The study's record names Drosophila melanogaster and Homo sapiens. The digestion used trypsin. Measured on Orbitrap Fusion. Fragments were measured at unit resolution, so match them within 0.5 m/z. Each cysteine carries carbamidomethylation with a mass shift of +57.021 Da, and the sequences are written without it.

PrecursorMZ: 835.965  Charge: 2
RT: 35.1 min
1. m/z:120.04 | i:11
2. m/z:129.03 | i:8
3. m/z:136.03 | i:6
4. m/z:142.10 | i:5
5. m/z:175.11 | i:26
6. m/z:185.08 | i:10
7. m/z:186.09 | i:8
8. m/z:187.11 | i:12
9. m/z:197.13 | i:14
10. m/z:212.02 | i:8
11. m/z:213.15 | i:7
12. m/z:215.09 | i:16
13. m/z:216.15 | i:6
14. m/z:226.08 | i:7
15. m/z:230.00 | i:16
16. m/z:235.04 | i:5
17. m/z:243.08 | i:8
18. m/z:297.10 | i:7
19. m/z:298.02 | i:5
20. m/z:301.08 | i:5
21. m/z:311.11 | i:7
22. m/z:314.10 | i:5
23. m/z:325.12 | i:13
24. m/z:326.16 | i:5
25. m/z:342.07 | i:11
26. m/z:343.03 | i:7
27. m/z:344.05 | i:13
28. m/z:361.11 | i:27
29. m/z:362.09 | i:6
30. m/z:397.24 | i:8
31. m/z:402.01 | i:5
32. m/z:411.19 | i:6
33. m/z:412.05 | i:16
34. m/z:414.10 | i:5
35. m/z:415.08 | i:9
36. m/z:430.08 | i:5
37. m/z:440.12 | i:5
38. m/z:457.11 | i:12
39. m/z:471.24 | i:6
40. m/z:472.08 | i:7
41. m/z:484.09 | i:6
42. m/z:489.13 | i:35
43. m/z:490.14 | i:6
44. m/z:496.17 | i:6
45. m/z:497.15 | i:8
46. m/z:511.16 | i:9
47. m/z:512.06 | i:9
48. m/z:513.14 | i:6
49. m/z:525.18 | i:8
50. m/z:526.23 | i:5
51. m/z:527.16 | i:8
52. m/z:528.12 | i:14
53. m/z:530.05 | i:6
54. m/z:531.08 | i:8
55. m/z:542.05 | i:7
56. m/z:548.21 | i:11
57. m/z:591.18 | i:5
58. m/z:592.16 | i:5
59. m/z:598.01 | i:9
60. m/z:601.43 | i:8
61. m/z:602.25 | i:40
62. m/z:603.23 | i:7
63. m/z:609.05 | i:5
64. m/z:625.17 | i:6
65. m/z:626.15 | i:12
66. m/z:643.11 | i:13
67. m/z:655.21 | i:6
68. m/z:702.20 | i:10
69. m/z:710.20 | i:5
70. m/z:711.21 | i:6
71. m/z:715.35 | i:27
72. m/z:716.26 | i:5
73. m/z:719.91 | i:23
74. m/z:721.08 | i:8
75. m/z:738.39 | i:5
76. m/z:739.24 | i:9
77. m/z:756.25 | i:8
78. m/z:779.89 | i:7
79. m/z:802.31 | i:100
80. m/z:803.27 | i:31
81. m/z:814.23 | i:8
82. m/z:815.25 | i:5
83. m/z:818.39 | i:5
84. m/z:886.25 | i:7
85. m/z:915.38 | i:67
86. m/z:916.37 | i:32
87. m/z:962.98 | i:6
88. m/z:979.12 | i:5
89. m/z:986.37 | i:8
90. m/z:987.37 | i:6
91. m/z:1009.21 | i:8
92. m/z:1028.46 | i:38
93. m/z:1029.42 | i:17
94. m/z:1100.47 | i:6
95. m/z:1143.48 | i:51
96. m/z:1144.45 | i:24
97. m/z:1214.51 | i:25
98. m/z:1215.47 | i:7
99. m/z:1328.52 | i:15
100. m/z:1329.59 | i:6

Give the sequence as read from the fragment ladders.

Neutral mass 1669.915 Da (precursor m/z 835.965, 2+).

With water plus a proton (19.018) as the starting point, the y ladder from the C-terminus reads:
y1 175.11: +156.09 = R
y2 361.11: +186.00 = W
y3 489.13: +128.02 = K/Q
y4 602.25: +113.12 = L/I
y5 715.35: +113.10 = L/I
y6 802.31: +86.96 = S
y7 915.38: +113.07 = L/I
y8 1028.46: +113.08 = L/I
y9 1143.48: +115.02 = D
y10 1214.51: +71.03 = A
y11 1328.52: +114.01 = N
Step from the final y ion to the whole peptide (MH+): 342.40 = possibly R + W (order not shown)

Beginning at a proton (1.007), read the b ions from the N-terminus:
b2 215.09: +214.08 = possibly D + V, or L/I + T (order not shown)
b4 457.11: +242.02 = possibly E + L/I, or K/Q + N (order not shown)
b5 528.12: +71.01 = A
b6 643.11: +114.99 = D
b7 756.25: +113.14 = L/I

b 215.09 plus y 1328.52 differs from the neutral mass plus two protons by 128.32 = K/Q

Sequence with mass gaps: (214.08 Da)(K/Q)NADLLSLL(K/Q)WR. Any L could be I.

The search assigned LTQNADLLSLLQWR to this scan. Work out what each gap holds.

214.08 = LT (calculated 214.132)
The peptide's calculated mass is 1669.915 Da.

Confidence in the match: near certain, 99%
Identified fragments:
175.11	y(1)
361.11	y(2)
489.13	y(3)
602.25	y(4)
715.35	y(5)
802.31	y(6)
915.38	y(7)
1028.46	y(8)
1143.48	y(9)
1214.51	y(10)
1328.52	y(11)
215.09	b(2)
457.11	b(4)
528.12	b(5)
643.11	b(6)
756.25	b(7)
344.05	y(2)-NH3
472.08	y(3)-NH3
719.91	y(12)-H2O²⁺
197.13	b(2)-H2O
325.12	b(3)-H2O
440.12	b(4)-NH3
511.16	b(5)-NH3
625.17	b(6)-H2O
626.15	b(6)-NH3
739.24	b(7)-NH3
187.11	a(2)
362.09	y(2) isotope
490.14	y(3) isotope
603.23	y(4) isotope
716.26	y(5) isotope
803.27	y(6) isotope
916.37	y(7) isotope
1029.42	y(8) isotope
1144.45	y(9) isotope
1215.47	y(10) isotope
1329.59	y(11) isotope